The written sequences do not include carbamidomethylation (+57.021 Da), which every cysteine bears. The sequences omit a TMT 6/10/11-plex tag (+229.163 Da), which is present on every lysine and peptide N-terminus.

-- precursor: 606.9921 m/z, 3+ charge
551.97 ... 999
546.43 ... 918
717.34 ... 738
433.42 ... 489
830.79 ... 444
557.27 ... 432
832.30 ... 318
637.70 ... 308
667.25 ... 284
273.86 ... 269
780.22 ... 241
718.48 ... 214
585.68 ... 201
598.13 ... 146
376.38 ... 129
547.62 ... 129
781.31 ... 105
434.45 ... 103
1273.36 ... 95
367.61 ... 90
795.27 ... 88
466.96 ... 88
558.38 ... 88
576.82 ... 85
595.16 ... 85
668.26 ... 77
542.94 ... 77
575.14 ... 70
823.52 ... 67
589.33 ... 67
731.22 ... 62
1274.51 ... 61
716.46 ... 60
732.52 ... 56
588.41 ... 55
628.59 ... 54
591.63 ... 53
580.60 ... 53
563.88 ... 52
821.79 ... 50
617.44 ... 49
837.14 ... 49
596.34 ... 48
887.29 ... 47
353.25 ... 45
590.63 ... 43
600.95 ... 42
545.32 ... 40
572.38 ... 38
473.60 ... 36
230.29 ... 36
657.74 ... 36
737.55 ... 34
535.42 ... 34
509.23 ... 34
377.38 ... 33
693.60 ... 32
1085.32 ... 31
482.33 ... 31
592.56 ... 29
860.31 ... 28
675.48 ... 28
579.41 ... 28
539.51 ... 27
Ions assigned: 273.86: y3 2+, 376.38: y1, 377.38: y1 iso1, 433.42: y2, 466.96: y7 2+, 535.42: b9-H2O 2+, 546.43: y3, 547.62: y3 iso1, 551.97: y9 2+, 637.70: b11 2+, 675.48: y4, 693.60: y12 2+, 717.34: b5, 718.48: b5 iso1, 732.52: y5, 830.79: b6
Suggested sequence: GFP[Oxidation]GLP[Oxidation]GP[Oxidation]SGEP[Oxidation]GK [0.65]; alternatively none of these [0.35]
Observed mass: 1817.954 Da

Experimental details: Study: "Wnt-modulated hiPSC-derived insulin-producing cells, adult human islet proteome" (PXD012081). organism=Homo sapiens. The sample: run type: fraction series; material: hiPSC-derived pancreatic endocrine cells and adult pancreatic islets (mixed in TMT pool); extract: basic pH reversed-phase peptide fraction. Protease for the digest: trypsin. Instrument: Orbitrap Fusion (fragmentation by CID). Fragment masses are of low resolution, good to about 0.5 m/z.